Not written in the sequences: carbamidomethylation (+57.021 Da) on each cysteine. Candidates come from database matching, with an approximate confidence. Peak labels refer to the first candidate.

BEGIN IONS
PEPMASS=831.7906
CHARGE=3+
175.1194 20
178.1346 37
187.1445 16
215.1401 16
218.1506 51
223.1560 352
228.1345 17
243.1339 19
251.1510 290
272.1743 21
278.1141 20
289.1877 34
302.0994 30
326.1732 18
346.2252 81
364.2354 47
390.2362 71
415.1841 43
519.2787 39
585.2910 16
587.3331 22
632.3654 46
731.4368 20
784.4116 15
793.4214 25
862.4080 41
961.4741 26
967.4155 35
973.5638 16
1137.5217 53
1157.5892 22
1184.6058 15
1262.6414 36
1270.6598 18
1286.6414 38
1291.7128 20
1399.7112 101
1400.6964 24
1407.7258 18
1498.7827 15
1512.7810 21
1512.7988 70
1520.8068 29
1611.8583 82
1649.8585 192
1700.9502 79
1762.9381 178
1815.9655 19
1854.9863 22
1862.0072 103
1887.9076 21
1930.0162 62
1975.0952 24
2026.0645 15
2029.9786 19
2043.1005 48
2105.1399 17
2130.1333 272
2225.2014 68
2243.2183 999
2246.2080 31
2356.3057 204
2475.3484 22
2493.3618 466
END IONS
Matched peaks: 218.1506 is y2 +AK | 289.1877 is y3 +A | 390.2362 is y4 +T | 519.2787 is y5 +E | 632.3654 is y6 +L | 731.4368 is y7 +V | 973.5638 is y9 +EL | 1700.9502 is y15 | 1815.9655 is y16 +D | 1930.0162 is y17 +N | 2043.1005 is y18 +I | 2130.1333 is y19 +S | 2243.2183 is y20 +I | 2356.3057 is y21 +I | 251.1510 is b2 +HI | 364.2354 is b3 +I | 793.4214 is b7 | 1407.7258 is b12 | 1520.8068 is b13 +L | 1649.8585 is b14 +E | 1762.9381 is b15 +L | 1862.0072 is b16 +V | 1975.0952 is b17 +L | 2026.0645 is y18-NH3 | 2225.2014 is y20-H2O | 346.2252 is b3-H2O | 223.1560 is a2 | 2493.3618 is p | 215.1401 is EL-CO internal | 228.1345 is IN internal | 243.1339 is EL internal
Best match: HIISINDLSREELELVLETAAK (confidence 99%)
Mods: none
Molecular formula: C109H185N29O37
Backbone bonds with an ion: 16 of 21
Neutral mass: 2492.350 Da
Order not shown by the fragments: L8-E12, A21-K22

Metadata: Species of origin: Enterobacter cloacae. Cells treated overnight with probe plus NV716 were bead-lysed, clicked to desthiobiotin-PEG3-azide and enriched on streptavidin. Proteins ran briefly into a NuPAGE gel and were trypsin digested. LC-MS/MS ran on a Q Exactive Plus with HCD, label-free quantification. Sample details: strain: ATCC 23355; material: cell lysate; extract: streptavidin enrichment of click-labelled proteins. Protease for the digest: trypsin. The measurements were made on Q Exactive Plus. The software merged each recognised isotope cluster into one peak at charge 1.